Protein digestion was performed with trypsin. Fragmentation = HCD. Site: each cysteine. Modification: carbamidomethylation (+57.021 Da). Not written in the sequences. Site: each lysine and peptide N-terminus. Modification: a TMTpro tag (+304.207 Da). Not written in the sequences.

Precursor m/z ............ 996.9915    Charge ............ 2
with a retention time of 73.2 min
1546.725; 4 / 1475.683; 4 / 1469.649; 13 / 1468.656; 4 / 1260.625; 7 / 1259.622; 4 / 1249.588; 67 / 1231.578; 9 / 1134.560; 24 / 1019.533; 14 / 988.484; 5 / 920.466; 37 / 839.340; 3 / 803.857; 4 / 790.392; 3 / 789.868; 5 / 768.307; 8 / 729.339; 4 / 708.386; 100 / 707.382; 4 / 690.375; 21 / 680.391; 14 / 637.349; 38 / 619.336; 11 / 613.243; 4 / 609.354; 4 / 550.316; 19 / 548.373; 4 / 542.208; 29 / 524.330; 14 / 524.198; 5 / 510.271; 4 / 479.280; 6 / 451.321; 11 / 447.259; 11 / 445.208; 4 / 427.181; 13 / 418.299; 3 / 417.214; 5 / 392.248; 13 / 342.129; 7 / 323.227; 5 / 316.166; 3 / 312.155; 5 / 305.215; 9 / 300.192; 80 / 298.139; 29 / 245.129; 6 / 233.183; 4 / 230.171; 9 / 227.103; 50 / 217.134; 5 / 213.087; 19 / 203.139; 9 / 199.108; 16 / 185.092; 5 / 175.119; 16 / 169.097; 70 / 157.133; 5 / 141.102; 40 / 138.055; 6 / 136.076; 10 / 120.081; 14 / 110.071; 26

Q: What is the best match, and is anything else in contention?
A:
  SSASAPDVDDPEAFPAL (0.99)

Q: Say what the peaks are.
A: 120.08 is immonium F | 141.10 is int AP-CO | 169.10 is int AP | 185.09 is int PD-CO | 199.11 is int PE-CO | 203.14 is y2 | 213.09 is int PD | 217.13 is int FP-CO | 227.10 is int PE | 245.13 is int FP | 298.14 is int PEA | 300.19 is y3 | 305.22 is cleaved tag | 312.16 is int PDV | 316.17 is int AFP | 342.13 is int DPE | 392.25 is b1 | 427.18 is int PDVD | 445.21 is int PEAF | 447.26 is y4 | 479.28 is b2 | 542.21 is int PDVDD | 550.32 is b3 | 609.35 is a4 | 619.34 is b4-H2O | 637.35 is b4 | 680.39 is a5 | 690.38 is b5-H2O | 708.39 is b5 | 920.47 is b7 | 988.48 is precursor-NH3²⁺ | 1019.53 is b8 | 1134.56 is b9 | 1231.58 is b10-H2O | 1249.59 is b10 | 1475.68 is b12 | 1546.73 is b13

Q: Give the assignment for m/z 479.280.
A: The peak at m/z 479.280 is the ion b2, which here means the first 2 residues (SS), charge 1+.

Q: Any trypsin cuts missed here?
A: No missed sites.

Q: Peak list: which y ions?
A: y2, y3 and y4.

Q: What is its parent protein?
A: SERPINE1 mRNA-binding protein 1 (SERBP1, Q8NC51), residues 391 to 407.